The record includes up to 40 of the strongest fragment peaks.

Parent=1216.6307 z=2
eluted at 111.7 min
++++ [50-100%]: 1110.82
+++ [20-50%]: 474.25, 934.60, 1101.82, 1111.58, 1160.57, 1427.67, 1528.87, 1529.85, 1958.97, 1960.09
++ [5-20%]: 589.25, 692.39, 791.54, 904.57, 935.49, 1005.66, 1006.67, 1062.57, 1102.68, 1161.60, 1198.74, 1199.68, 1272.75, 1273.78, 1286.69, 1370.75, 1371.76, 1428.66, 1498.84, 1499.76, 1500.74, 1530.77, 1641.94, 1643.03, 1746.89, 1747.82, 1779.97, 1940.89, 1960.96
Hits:
* VIPSQEHLTGPLPEPFTN[Deamidated]GEIR (prob. 90%)
Chemical formula: C109H170N28O35; Backbone bonds with an ion: 9 of 21; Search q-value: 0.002
Fragment assignments: [(474.25, "y4"), (589.25, "y5"), (791.54, "b7"), (904.57, "b8"), (934.60, "y8"), (935.49, "y8 isotope"), (1005.66, "b9"), (1006.67, "b9 isotope"), (1062.57, "b10"), (1101.82, "y20-H2O^2"), (1110.82, "y20^2"), (1160.57, "y10"), (1161.60, "y10 isotope"), (1272.75, "b12"), (1370.75, "y12"), (1371.76, "y12 isotope"), (1427.67, "y13"), (1428.66, "y13 isotope"), (1498.84, "b14"), (1499.76, "b14 isotope"), (1528.87, "y14"), (1529.85, "y14 isotope"), (1641.94, "y15"), (1643.03, "y15 isotope"), (1940.89, "b18-H2O"), (1958.97, "b18"), (1960.09, "b18 isotope")]

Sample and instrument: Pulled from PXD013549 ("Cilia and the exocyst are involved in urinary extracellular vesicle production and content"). This sample is of Canis lupus familiaris origin. The sample: strain: MDCK; material: extracellular vesicles from conditioned medium; medium: MEM with 5% exosome-depleted FBS; extract: ultracentrifugation pellet, tryptic digest. Proteolysis was carried out with trypsin. Acquisition was done on LTQ Orbitrap Elite. Expect fragment mass errors of up to 0.5 m/z.